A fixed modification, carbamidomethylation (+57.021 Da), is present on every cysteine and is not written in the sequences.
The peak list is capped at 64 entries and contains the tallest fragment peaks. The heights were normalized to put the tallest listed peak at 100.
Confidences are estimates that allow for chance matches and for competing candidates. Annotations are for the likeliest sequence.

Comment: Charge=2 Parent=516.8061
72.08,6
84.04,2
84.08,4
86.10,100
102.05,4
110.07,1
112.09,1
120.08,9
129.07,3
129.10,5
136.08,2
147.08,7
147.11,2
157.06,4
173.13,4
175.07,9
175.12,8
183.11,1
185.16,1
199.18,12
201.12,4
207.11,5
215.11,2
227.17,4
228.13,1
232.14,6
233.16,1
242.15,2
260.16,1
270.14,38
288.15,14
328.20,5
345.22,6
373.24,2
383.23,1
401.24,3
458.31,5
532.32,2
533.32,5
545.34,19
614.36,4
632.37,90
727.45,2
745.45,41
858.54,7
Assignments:
mz,ion
86.10,imm L/I
632.37,y6+
745.45,y7+
270.14,b3-H2O+
545.34,y5+
288.15,b3+
199.18,LI-CO internal
175.07,b2+
175.12,y1+
858.54,y8+
147.08,a2+
232.14,y2+
345.22,y3+
328.20,y3-NH3+
458.31,y4+
201.12,SL internal
157.06,b2-H2O+
614.36,y6-H2O+
227.17,LI internal
173.13,SL-CO internal
401.24,b4+
215.11,y2-NH3+
373.24,a4+
383.23,b4-H2O+
183.11,SL-H2O internal
260.16,a3+
112.09,imm R-NH3
Candidates:
1. SSLISSILGR - almost certain, 99%
PTMs: none | Mass error: +0.1 ppm | Bonds covered: 8 of 9 | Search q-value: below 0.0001 | Neutral mass: 1031.598 Da

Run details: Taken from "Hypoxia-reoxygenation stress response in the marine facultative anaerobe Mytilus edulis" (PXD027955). Species: Mytilus edulis. Recorded for this sample: material: digestive gland mitochondria; extract: phosphoprotein enrichment; treatment: normoxic control. Protein digestion was performed with trypsin. Run on Q Exactive.